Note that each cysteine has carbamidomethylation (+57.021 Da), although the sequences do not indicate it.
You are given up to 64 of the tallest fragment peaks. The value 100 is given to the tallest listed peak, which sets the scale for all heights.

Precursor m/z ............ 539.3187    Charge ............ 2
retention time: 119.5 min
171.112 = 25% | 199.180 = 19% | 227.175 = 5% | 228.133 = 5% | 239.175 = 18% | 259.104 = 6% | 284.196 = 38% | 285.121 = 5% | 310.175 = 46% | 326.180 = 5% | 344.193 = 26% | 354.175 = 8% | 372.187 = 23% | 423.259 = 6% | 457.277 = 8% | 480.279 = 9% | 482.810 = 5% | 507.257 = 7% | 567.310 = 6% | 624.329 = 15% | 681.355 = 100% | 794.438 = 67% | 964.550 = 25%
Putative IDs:
* IGIIGGSGLYK - 0.99
Modified residues: none; Precursor error: -0.1 ppm; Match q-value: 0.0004
Annotated peaks: 310.175 [y2+], 423.259 [y3+], 480.279 [y4+], 567.310 [y5+], 624.329 [y6+], 681.355 [y7+], 794.438 [y8+], 964.550 [y10+], 171.112 [b2+], 284.196 [b3+], 199.180 [int. II-CO], 227.175 [int. II], 228.133 [int. IGG], 259.104 [int. GGSG]

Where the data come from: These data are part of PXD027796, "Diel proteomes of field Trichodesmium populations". The sample: organism: Trichodesmium; material: colonies of mixed morphology; setting: open ocean surface, subtropical Atlantic; extract: SDS protein extract, tryptic digest. Protease used: trypsin. The experiment used Q Exactive HF as its mass spectrometer.